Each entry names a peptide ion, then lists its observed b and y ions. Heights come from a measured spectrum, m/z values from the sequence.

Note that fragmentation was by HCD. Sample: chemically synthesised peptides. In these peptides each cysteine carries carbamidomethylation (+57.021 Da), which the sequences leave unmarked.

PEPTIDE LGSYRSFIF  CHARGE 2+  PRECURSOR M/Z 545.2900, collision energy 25
166.086 75 y1
171.113 12 b2
258.145 3 b3
279.170 18 y2
406.208 16 b7++
460.237 1 y7++
462.751 17 b8++
577.309 4 b5
664.341 3 b6
669.372 5 y5
811.410 90 b7
832.435 7 y6
919.467 23 y7
924.494 100 b8
976.489 33 y8

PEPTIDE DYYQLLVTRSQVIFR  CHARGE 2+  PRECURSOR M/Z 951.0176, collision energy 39
175.119 100 y1
279.098 97 b2
322.187 17 y2
435.271 10 y3
442.161 46 b3
534.340 9 y4
570.219 24 b4
662.398 7 y5
666.411 9 y11++
683.304 20 b5
749.430 22 y6
796.388 6 b6
811.972 9 y13++
893.504 60 y14++
1152.605 8 b9
1726.916 9 b14

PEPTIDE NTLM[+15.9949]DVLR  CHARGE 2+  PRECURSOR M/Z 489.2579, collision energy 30
175.119 24 y1
216.098 42 b2
288.203 18 y2
325.171 5 y5++
329.182 7 b3
381.713 17 y6++
387.271 25 y3
432.236 2 y7++
502.298 46 y4
649.334 100 y5
762.418 82 y6
863.466 8 y7

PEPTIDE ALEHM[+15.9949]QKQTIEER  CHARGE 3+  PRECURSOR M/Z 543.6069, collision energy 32
175.119 18 y1
185.128 44 b2
273.648 2 y4++
304.162 44 y2
314.171 3 b3
324.172 1 y5++
388.201 3 y6++
427.713 4 b7++
433.204 41 y3
451.230 17 b4
452.248 9 y7++
491.742 16 b8++
516.278 14 y8++
542.266 6 b9++
546.288 39 y4
589.795 26 y9++
598.265 8 b5
598.808 1 b10++
647.336 100 y5
658.325 52 y10++
663.330 5 b11++
722.846 53 y11++
726.324 15 b6
775.394 52 y6
779.388 7 y12++
854.419 11 b7
903.489 9 y7
1031.548 7 y8
1178.583 4 y9

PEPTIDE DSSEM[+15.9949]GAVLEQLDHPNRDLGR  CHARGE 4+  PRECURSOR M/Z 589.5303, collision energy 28
175.119 7 y1
203.066 33 b2
345.224 6 y3
414.228 18 y7++
419.141 5 b4
482.757 78 y8++
483.911 8 y12+++
521.606 41 y13+++
540.271 33 y9++
554.629 24 y14+++
596.813 39 y10++
597.315 80 y16+++
646.327 60 y17+++
660.842 54 y11++
689.341 19 y18+++
718.352 26 y19+++
725.363 89 y12++
781.905 100 y13++
827.448 25 y7
831.440 70 y14++
866.958 8 y15++
895.469 45 y16++
968.987 8 y17++

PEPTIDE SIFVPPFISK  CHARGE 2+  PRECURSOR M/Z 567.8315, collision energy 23
201.123 23 b2
344.705 18 y6++
348.192 40 b3
447.260 12 b4
467.773 5 y8++
591.350 2 y5
688.403 100 y6
787.471 18 y7
934.540 53 y8

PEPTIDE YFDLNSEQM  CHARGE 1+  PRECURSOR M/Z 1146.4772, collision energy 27
150.058 2 y1
278.117 26 y2
311.139 19 b2
407.159 4 y3
426.166 100 b3
494.192 7 y4
539.250 19 b4
653.293 28 b5
721.319 5 y6
740.325 22 b6
836.345 3 y7
869.368 22 b7
997.426 12 b8

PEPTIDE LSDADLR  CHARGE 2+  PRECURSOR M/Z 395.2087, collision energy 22
175.119 2 y1
201.123 32 b2
288.203 29 y2
316.150 4 b3
338.667 2 y6++
403.230 6 y3
474.267 16 y4
502.214 3 b5
589.294 85 y5
676.326 100 y6

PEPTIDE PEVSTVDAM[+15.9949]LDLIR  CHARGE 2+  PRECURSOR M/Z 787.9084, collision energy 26
175.119 12 y1
227.103 100 b2
288.203 6 y2
326.171 65 b3
401.287 13 y3
413.203 19 b4
514.251 11 b5
516.314 7 y4
581.810 1 y10++
613.319 10 b6
625.326 1 y11++
629.398 7 y5
674.861 4 y12++
728.346 11 b7
776.433 8 y6
799.383 2 b8
847.471 19 y7
946.419 1 b9
962.498 47 y8
1059.503 1 b10
1061.566 23 y9
1162.614 18 y10
1174.530 4 b11
1249.646 36 y11
1348.714 22 y12
1400.698 1 b13
1477.757 3 y13

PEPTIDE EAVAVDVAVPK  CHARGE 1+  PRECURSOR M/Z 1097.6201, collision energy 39
147.113 11 y1
201.087 63 b2
244.166 77 y2
300.155 100 b3
343.234 5 y3
371.193 85 b4
414.271 4 y4
470.261 24 b5
585.288 69 b6
684.356 10 b7
755.393 4 b8

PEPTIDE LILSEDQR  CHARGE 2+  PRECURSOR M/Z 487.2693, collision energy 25
227.175 53 b2
303.178 14 y2
340.259 5 b3
374.185 11 y6++
418.204 3 y3
430.727 2 y7++
547.247 7 y4
634.279 37 y5
747.363 100 y6
860.447 4 y7

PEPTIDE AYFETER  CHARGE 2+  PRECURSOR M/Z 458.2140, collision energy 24
175.119 2 y1
235.108 26 b2
304.162 1 y2
341.164 13 y5++
382.176 3 b3
405.209 13 y3
422.695 6 y6++
534.252 26 y4
681.320 100 y5
844.384 3 y6

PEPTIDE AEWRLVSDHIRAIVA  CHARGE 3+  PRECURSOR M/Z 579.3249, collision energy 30
189.123 26 y2
201.087 9 b2
272.137 1 b4++
328.679 2 b5++
378.214 1 b6++
390.248 19 y7++
447.761 3 y8++
491.277 4 y9++
529.346 17 y5
540.812 1 y10++
543.267 3 b4
547.773 17 b9++
604.315 2 b10++
642.430 22 y6
656.352 6 b5
675.404 4 y12++
682.365 7 b11++
717.884 31 b12++
755.420 4 b6
768.444 17 y13++
774.426 100 b13++
779.489 6 y7
823.960 30 b14++
832.965 6 y14++
842.452 2 b7
894.516 3 y8
957.479 20 b8
981.548 5 y9
1094.538 1 b9

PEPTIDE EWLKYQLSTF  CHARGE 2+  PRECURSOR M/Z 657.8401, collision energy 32
166.086 100 y1
267.134 96 y2
316.129 36 b2
354.166 7 y3
424.719 1 b6++
429.213 11 b3
467.250 3 y4
557.308 7 b4
575.301 4 b9++
595.309 2 y5
720.372 10 b5
758.372 2 y6
848.430 14 b6
886.467 15 y7
961.514 7 b7
999.551 13 y8
1048.546 3 b8
1149.594 1 b9